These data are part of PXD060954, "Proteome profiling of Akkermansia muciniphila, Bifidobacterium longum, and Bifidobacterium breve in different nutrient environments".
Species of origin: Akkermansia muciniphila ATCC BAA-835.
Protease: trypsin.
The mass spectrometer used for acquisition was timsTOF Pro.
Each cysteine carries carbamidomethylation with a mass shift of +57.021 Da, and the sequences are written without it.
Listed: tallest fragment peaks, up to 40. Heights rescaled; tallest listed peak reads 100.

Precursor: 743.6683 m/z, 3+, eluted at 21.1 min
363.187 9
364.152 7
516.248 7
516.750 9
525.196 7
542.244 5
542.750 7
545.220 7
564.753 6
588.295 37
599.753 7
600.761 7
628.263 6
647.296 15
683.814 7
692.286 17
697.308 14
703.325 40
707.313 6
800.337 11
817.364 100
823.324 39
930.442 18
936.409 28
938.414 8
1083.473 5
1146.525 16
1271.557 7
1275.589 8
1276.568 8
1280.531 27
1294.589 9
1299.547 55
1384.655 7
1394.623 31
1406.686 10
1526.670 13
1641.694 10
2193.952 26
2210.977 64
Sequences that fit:
- DADKDFMIFDTLNDPQESK	99%
Theoretical neutral mass: 2227.9943 Da; Share of listed intensity explained: 72%; Backbone bonds with an ion: 11 of 18; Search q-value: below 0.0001; Protein: Sulfatase (Amuc_0451, B2UNH7); Protein's organism: Akkermansia muciniphila; Order taken from the database: D1-D5, P15-Q16, E17-K19
Annotated peaks: y3 363.187, y9^2 516.248, y9^2+i 516.750, b9^2 542.244, b5 545.220, y10-18^2 564.753, y5 588.295, b10^2 599.753, y11^2 647.296, b6 692.286, y6 703.325, y7-17 800.337, y7 817.364, b7 823.324, y8 930.442, b8 936.409, b9 1083.473, y10 1146.525, a11 1271.557, y11-18 1275.589, y11-17 1276.568, b11 1299.547, b12-18 1394.623, y12 1406.686, b13 1526.670, b14 1641.694